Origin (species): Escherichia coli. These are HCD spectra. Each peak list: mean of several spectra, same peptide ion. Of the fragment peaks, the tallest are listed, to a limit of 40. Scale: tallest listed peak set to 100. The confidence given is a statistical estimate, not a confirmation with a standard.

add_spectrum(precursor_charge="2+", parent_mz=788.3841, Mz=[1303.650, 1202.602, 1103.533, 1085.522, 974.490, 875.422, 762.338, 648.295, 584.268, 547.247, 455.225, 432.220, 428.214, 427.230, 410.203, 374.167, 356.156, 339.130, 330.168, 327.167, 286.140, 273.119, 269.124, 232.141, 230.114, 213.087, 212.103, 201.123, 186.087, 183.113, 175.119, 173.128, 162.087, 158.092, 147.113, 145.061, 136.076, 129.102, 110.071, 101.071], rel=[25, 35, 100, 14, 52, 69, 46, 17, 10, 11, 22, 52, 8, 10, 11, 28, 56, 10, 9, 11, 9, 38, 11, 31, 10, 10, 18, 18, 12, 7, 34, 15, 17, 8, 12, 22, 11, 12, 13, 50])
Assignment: SGQTVEVLNTDAEGR
Conf.: almost certain, 99%
Calculated mass: 1574.7536 Da
Intensity explained: 85%
Cleavages seen: 12 of 14
Protein: Cytosol aminopeptidase (pepA, P68767)
Location: 342-356
Species: Escherichia coli
Order not fixed by the main ion series: S1-G2, A12-E13
Peak labels: y1 at 175.119 | y2 at 232.141 | y4 at 432.220 | y5 at 547.247 | y6 at 648.295 | y7 at 762.338 | y8 at 875.422 | y9 at 974.490 | y10 at 1103.533 | y11 at 1202.602 | y12 at 1303.650 | b2 at 145.061 | b3 at 273.119 | b4 at 374.167 | y1-NH3 at 158.092 | y10-H2O at 1085.522 | b4-H2O at 356.156 | b5-H2O at 455.225 | b6-H2O at 584.268 | internal TV-CO at 173.128 | internal TV-H2O at 183.113 | internal GQ at 186.087 | internal TV at 201.123 | internal QT-H2O at 212.103 | internal QT at 230.114 | internal TVE at 330.168 | imm(Q) at 101.071